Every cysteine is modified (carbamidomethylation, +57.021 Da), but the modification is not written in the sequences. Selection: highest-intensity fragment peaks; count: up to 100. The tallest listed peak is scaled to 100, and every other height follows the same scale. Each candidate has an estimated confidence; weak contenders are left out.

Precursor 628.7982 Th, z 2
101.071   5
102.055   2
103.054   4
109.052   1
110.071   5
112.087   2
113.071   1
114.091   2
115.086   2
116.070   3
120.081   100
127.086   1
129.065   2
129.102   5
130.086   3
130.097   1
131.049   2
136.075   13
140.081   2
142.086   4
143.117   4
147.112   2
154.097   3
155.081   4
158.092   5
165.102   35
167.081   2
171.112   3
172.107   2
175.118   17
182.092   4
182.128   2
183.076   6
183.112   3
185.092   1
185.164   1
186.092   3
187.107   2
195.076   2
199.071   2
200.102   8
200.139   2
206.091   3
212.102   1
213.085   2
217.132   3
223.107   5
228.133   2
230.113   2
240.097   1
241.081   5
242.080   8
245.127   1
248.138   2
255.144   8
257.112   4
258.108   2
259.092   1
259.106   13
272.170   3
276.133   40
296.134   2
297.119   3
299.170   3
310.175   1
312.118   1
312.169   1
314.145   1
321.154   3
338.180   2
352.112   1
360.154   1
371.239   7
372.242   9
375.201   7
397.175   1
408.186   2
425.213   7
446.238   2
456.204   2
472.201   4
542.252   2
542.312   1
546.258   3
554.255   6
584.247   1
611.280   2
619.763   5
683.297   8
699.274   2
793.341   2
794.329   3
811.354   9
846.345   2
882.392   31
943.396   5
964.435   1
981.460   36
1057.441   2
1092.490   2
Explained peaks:
- y1, 175.118
- y2, 338.180
- y3, 425.213
- y4, 554.255
- y5, 683.297
- y6, 811.354
- y7, 882.392
- y8, 981.460
- b2, 276.133
- b3, 375.201
- b4, 446.238
- y1-NH3, 158.092
- y2-NH3, 321.154
- y3-NH3, 408.186
- y6-H2O, 793.341
- y6-NH3, 794.329
- y6-H2O^2+, 397.175
- y8-NH3, 964.435
- y9-NH3, 1092.490
- y9-H2O^2+, 546.258
- b2-NH3, 259.106
- a2, 248.138
- int VA-CO, 143.117
- int VA, 171.112
- int AQ-CO, 172.107
- int AQ, 200.102
- int QV-CO, 200.139
- int QV, 228.133
- int QE-CO, 230.113
- int QE-H2O, 240.097
- int EE-H2O, 241.081
- int QE, 258.108
- int EE, 259.092
- int QVA, 299.170
- imm(Q), 101.071
- imm(E), 102.055
- imm(R-NH3), 112.087
- imm(F), 120.081
- imm(Y), 136.075
Proposed peptide: FQVAQEESYR - 0.99
Mods: none
Formula: C55H81N15O19
Calculated monoisotopic mass: 1255.5833 Da
Precursor error: -1.2 ppm
Bonds covered: 8 of 9
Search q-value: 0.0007
Protein: BMA-SPC-1 (Bma-spc-1, A0A0H5S2L4)
Residues: 1528-1537
Species: Brugia malayi
Precursor neutral mass: 1255.582 Da
Residues whose order the peaks leave open: F1-Q2

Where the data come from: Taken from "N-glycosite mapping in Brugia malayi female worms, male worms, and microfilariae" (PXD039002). Species of origin: Brugia malayi. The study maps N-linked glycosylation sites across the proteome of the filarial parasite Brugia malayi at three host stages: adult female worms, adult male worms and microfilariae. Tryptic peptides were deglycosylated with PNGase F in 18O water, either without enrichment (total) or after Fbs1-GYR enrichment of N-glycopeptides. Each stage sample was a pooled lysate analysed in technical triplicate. Sample details: material: microfilariae; time: microfilariae; treatment: PNGase F deglycosylation in 18O water; extract: total tryptic peptides (no enrichment). Digestion of the proteins employed trypsin. Fragmentation by HCD; spectra measured on Q Exactive.